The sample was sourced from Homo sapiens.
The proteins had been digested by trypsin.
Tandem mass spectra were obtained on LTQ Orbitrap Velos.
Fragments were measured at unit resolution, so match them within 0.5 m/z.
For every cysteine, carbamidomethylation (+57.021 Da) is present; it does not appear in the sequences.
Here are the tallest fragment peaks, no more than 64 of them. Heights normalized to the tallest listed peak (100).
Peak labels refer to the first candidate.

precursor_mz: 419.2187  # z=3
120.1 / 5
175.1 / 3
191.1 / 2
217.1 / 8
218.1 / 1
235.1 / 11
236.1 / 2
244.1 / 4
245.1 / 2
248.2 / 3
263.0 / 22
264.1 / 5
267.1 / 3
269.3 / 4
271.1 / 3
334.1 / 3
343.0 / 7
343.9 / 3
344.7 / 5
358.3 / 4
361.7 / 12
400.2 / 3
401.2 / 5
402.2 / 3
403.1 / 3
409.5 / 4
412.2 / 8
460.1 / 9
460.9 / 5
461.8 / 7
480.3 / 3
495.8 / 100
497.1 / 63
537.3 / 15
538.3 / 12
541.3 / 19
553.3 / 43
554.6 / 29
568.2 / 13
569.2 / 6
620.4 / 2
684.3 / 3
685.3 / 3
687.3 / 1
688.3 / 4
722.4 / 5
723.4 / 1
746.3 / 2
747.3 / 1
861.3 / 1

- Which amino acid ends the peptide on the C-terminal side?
  Lysine, symbol K.

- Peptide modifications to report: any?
  Yes, namely a SILAC label on K11.

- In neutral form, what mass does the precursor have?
  Evaluating 3 × (m/z − 1.00728) gives 1254.634 Da.

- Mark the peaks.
  248.2 y2
541.3 y5
271.1 y5++
688.3 y6
344.7 y6++
461.8 y8++
497.1 y9++
554.6 y10++
263.0 b2
334.1 b3
568.2 b5
358.3 b6++
553.3 b10++
403.1 b4-H2O
495.8 b9-H2O++
235.1 a2
569.2 b5 M+1

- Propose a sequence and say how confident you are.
  1. FDASFFGVHPK[+4.0251] 99%

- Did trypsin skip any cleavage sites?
  No missed cleavages.

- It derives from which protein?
  Fatty acid synthase (FASN, P49327), residues 60 to 70.

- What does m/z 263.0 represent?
  The peak at m/z 263.0 is the ion b2, which here means the first 2 residues (FD), charge 1+.